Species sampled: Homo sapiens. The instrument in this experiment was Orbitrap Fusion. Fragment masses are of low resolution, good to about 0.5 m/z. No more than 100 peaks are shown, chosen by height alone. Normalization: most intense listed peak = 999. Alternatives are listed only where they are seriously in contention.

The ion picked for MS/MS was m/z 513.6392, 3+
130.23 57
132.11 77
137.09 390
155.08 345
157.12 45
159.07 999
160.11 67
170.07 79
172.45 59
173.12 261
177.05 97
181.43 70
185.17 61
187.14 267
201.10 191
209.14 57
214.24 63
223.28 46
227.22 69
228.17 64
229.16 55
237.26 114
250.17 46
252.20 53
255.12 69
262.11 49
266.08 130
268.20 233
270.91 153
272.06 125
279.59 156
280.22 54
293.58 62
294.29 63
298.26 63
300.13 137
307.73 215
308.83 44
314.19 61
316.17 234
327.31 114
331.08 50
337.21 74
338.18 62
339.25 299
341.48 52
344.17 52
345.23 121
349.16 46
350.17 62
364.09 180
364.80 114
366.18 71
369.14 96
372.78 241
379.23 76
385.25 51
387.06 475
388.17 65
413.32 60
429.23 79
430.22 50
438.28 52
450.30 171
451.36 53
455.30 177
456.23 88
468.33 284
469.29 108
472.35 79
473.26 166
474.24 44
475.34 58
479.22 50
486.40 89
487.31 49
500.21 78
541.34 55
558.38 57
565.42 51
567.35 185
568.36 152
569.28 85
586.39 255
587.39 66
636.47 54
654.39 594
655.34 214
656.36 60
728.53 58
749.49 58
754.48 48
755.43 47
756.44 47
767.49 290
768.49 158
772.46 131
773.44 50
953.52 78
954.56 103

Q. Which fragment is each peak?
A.
y1 155.08
y2 268.20
y3 339.25
y4 468.33
y5 567.35
y6 654.39
y7 767.49
y8 953.52
b3 345.23
b3++ 173.12
b4 473.26
b4++ 237.26
b5 586.39
b6 772.46
b6++ 387.06
y1-H2O 137.09
y2-H2O 250.17
y4-H2O 450.30
b4-H2O 455.30
b8-H2O 954.56
W immonium 159.07
y4-H2O isotope 451.36
y4 isotope 469.29
b4 isotope 474.24
b5 isotope 587.39
y6 isotope 655.34
y7 isotope 768.49
b6 isotope 773.44

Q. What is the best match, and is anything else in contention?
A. K[+8.0142]AHQLWLSVEALK[+8.0142], probability 0.99

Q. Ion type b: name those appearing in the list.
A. b3, b4, b5 and b6.

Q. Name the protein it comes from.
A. MICOS complex subunit MIC60 (IMMT, Q16891), residues 565 to 577.